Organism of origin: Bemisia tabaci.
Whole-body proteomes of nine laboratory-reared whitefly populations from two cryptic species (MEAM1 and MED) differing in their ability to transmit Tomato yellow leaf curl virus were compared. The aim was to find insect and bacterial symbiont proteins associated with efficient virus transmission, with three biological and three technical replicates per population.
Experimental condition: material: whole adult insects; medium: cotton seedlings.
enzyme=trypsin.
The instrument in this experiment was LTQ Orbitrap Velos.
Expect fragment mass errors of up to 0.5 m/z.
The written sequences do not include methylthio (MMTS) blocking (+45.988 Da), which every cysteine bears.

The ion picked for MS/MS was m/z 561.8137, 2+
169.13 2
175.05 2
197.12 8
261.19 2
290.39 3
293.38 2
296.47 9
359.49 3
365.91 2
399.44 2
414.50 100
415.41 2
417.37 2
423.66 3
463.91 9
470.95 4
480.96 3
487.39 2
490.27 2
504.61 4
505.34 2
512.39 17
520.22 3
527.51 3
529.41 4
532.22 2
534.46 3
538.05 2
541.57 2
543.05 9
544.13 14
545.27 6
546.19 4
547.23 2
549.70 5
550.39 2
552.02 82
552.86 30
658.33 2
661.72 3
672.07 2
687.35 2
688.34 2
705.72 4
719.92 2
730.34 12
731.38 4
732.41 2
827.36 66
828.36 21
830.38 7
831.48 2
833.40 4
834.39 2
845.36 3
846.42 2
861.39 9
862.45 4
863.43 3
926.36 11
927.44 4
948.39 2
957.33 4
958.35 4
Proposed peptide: VPVPPLTEDR
Est. probability: 99%
PTMs: none | Formula: C50H83N13O16 | Intensity explained: 49% | Protein match: Ribosome-recycling factor, mitochondrial (BEMITA_LOCUS4707, A0A9P0C8Z1) | Taxon: Bemisia tabaci | Order taken from the database: T7-E8
Explained peaks:
mz,ion
414.50,y7^2
827.36,y7
828.36,y7 iso1
512.39,y9^2
730.34,y6
926.36,y8
463.91,y8^2
197.12,b2
731.38,y6 iso1
927.44,y8 iso1
833.40,b8
520.22,y4
169.13,a2
834.39,b8 iso1
175.05,y1
490.27,b5